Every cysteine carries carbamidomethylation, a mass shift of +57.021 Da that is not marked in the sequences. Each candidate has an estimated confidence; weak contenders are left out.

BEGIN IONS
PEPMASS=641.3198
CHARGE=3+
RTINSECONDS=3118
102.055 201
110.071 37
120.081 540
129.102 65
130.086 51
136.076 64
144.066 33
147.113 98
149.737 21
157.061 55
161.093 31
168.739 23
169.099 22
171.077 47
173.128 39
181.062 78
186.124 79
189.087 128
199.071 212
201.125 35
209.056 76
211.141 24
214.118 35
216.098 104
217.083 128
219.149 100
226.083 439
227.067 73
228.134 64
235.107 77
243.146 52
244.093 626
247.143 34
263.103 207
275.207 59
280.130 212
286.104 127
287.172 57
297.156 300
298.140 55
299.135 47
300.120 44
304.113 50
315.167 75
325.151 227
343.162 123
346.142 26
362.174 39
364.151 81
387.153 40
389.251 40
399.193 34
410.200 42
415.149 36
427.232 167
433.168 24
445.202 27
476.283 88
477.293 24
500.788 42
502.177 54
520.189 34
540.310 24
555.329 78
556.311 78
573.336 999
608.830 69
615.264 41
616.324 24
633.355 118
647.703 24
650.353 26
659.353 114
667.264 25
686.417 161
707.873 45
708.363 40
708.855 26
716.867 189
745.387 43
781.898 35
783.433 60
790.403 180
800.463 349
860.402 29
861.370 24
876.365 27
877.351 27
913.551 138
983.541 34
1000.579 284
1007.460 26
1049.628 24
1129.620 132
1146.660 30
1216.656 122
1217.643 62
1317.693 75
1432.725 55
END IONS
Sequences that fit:
1. ENVFDTSESLNLPSNKK (secure, 99%)
Mods: none
Intensity explained: 79%
Backbone bonds with an ion: 15 of 16
Protein's organism: Plasmodium falciparum
Cleavage: one end was not made by the enzyme
Order taken from the database: E1-N2
Assigned peaks:
102.055 → a1
120.081 → immonium F
129.102 → y1-H2O
130.086 → y1-NH3
147.113 → y1
161.093 → int TS-CO
171.077 → int TS-H2O
173.128 → int SL-CO
186.124 → int NV-CO
189.087 → int TS
199.071 → int DT-H2O
201.125 → int SL
214.118 → int NV
216.098 → a2
217.083 → int DT
219.149 → int VF-CO
226.083 → b2-H2O
227.067 → b2-NH3
228.134 → int LN
235.107 → int FD-CO
243.146 → int NK
244.093 → b2
247.143 → int VF
263.103 → int FD
275.207 → y2
286.104 → int DTS-H2O
287.172 → y5++
299.135 → int PSN
304.113 → int DTS
315.167 → a3
325.151 → b3-H2O
343.162 → b3
346.142 → int FDT-H2O
362.174 → int VFD
364.151 → int FDT
389.251 → y3
427.232 → int PSNK
476.283 → y4
500.788 → y9++
555.329 → y5-H2O
556.311 → y5-NH3
573.336 → y5
608.830 → y11++
650.353 → y12-H2O++
659.353 → y12++
686.417 → y6
716.867 → y13++
783.433 → y7-NH3
790.403 → y14++
800.463 → y7
913.551 → y8
1000.579 → y9
1129.620 → y10
1216.656 → y11
1317.693 → y12
1432.725 → y13

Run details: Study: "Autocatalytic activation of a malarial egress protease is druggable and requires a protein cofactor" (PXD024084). Sample source (organism): Plasmodium falciparum 3D7. Sample details: material: schizonts (in human erythrocytes); extract: anti-HA immunoprecipitate, SDS-PAGE gel band; fraction: gel band A. Enzymatic digestion was performed using trypsin. Recorded with HCD fragmentation (instrument: Orbitrap Fusion Lumos).